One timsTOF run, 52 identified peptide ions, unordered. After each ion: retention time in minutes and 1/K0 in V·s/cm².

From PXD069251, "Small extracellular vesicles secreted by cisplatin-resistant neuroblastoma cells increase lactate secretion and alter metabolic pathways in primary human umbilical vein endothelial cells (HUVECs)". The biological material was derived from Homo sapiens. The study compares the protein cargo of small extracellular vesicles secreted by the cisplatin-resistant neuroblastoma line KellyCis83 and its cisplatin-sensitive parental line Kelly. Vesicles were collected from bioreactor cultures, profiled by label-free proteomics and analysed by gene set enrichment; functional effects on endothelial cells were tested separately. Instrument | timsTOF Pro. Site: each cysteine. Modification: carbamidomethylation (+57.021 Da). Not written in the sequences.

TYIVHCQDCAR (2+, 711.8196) RT 11.1 min; 1/K0 = 0.976
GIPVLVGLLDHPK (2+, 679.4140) RT 43.3 min; 1/K0 = 1.001
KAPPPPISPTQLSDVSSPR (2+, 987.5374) RT 27.0 min; 1/K0 = 1.141
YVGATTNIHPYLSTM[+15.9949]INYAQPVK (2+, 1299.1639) RT 34.2 min; 1/K0 = 1.290
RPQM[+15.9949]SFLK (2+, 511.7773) RT 11.3 min; 1/K0 = 0.853
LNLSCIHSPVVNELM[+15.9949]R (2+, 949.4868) RT 34.6 min; 1/K0 = 1.133
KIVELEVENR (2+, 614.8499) RT 18.8 min; 1/K0 = 0.905
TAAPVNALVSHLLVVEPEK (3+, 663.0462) RT 46.7 min; 1/K0 = 0.951
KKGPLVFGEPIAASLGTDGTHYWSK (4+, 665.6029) RT 36.2 min; 1/K0 = 0.951
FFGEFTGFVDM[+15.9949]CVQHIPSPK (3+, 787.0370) RT 46.3 min; 1/K0 = 0.983
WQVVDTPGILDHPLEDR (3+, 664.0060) RT 40.4 min; 1/K0 = 0.925
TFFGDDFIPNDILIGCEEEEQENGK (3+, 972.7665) RT 54.7 min; 1/K0 = 0.995
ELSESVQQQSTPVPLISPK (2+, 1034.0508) RT 34.4 min; 1/K0 = 1.167
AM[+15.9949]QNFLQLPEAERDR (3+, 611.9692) RT 29.2 min; 1/K0 = 0.874
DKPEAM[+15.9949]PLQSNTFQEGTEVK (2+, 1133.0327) RT 23.3 min; 1/K0 = 1.199
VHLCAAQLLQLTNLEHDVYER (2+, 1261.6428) RT 44.9 min; 1/K0 = 1.384
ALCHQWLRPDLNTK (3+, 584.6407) RT 22.9 min; 1/K0 = 0.833
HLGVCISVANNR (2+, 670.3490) RT 20.4 min; 1/K0 = 0.953
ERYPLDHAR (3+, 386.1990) RT 9.8 min; 1/K0 = 0.714
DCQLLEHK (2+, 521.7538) RT 13.5 min; 1/K0 = 0.824
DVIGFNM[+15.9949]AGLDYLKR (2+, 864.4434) RT 38.6 min; 1/K0 = 1.100
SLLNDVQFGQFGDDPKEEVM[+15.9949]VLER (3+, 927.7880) RT 46.3 min; 1/K0 = 0.991
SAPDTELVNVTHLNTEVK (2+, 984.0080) RT 32.2 min; 1/K0 = 1.230
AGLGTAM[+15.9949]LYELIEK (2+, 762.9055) RT 44.4 min; 1/K0 = 1.066
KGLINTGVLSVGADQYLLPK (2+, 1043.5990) RT 43.6 min; 1/K0 = 1.214
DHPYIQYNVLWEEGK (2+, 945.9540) RT 37.5 min; 1/K0 = 1.117
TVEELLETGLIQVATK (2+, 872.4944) RT 52.5 min; 1/K0 = 1.157
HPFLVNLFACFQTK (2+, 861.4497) RT 49.8 min; 1/K0 = 1.093
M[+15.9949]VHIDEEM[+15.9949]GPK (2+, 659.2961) RT 11.6 min; 1/K0 = 0.932
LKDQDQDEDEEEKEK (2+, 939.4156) RT 9.1 min; 1/K0 = 1.067
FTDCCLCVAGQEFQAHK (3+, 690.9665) RT 28.9 min; 1/K0 = 0.918
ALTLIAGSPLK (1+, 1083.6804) RT 35.5 min; 1/K0 = 1.249
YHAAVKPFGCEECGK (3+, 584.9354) RT 13.2 min; 1/K0 = 0.810
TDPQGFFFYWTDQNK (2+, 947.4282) RT 50.3 min; 1/K0 = 1.111
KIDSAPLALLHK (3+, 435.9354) RT 25.0 min; 1/K0 = 0.773
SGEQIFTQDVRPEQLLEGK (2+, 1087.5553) RT 38.3 min; 1/K0 = 1.221
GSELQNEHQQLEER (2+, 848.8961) RT 12.5 min; 1/K0 = 1.067
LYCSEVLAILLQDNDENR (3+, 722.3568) RT 52.7 min; 1/K0 = 0.978
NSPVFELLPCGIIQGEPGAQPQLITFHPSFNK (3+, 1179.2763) RT 55.4 min; 1/K0 = 1.063
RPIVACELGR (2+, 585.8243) RT 16.1 min; 1/K0 = 0.887
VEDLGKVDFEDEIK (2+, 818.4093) RT 32.0 min; 1/K0 = 1.046
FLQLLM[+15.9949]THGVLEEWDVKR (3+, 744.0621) RT 42.6 min; 1/K0 = 0.973
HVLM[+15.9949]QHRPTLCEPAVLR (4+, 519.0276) RT 19.5 min; 1/K0 = 0.862
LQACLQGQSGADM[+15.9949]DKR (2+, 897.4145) RT 12.2 min; 1/K0 = 1.102
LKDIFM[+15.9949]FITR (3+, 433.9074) RT 39.9 min; 1/K0 = 0.762
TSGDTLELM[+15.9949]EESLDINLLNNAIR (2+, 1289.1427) RT 53.0 min; 1/K0 = 1.296
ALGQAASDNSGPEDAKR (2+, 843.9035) RT 10.2 min; 1/K0 = 1.080
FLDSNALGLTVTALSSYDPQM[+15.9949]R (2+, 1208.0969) RT 52.8 min; 1/K0 = 1.264
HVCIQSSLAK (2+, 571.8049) RT 13.1 min; 1/K0 = 0.896
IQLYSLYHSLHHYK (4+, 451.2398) RT 26.5 min; 1/K0 = 0.758
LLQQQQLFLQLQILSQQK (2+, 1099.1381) RT 51.9 min; 1/K0 = 1.238
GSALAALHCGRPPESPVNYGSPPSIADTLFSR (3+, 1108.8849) RT 41.7 min; 1/K0 = 1.083